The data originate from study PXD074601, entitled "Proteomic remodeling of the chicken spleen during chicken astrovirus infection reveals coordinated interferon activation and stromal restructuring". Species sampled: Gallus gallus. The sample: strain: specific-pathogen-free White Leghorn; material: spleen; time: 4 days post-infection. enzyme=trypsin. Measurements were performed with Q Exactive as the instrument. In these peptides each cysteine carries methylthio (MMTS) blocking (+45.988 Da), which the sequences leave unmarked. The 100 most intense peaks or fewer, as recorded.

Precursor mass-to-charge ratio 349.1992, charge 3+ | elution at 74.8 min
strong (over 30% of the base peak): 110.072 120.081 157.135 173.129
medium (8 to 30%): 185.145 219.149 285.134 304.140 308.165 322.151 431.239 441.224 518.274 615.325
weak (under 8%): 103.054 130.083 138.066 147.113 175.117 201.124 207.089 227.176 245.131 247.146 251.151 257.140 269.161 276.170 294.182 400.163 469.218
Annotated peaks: H immonium = 110.072, F immonium = 120.081, y1+ = 147.113, a2+ = 157.135, internal VF-CO = 219.149, internal VF = 247.146, internal HF-CO = 257.140, y2-H2O+ = 276.170, internal HF = 285.134, y2+ = 294.182, internal PSH-H2O = 304.140, y5++ = 308.165, internal PSH = 322.151, y3+ = 431.239, internal FPSH = 469.218, y4+ = 518.274, y5+ = 615.325
Peptide call: ALVFPSHFK (99%)
Modifications: none
Chemical formula: C52H76N12O11
Precursor mass error: +0.1 ppm
Bond coverage: 5 of 8
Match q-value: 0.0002
Protein: Medium-chain acyl-CoA ligase ACSF2, mitochondrial (ACSF2, A0A8V1AJQ5)
Observed mass: 1044.576 Da
Order not fixed by the main ion series: A1-F4